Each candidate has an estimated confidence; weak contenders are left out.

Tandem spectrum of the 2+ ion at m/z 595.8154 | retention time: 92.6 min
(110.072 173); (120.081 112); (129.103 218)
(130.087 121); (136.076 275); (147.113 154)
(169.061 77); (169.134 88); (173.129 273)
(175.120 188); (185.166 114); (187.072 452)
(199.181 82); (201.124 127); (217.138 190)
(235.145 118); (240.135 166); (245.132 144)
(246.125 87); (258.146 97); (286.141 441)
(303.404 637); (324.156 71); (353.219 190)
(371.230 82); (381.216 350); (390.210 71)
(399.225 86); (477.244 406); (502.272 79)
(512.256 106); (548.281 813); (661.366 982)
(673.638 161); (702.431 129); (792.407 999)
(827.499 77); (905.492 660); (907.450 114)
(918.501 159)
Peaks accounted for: 169.061 (b2-H2O), 175.120 (y1), 187.072 (b2), 217.138 (int LM-CO), 245.132 (int LM), 258.146 (a3), 286.141 (b3), 371.230 (a4), 381.216 (b4-H2O), 390.210 (y3), 399.225 (b4), 477.244 (y4), 512.256 (b5-H2O), 548.281 (y5), 661.366 (y6), 792.407 (y7), 905.492 (y8)
Possible identities:
- EGVLMLASTNR [99%]
Theoretical neutral mass: 1189.6125 Da
Precursor mass error: +3.1 ppm
Share of listed intensity explained: 62%
Cleavages seen: 8 of 10
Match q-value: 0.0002

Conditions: Biological source: Drosophila melanogaster. The protein sample was treated with trypsin for digestion. Fragmentation method: HCD.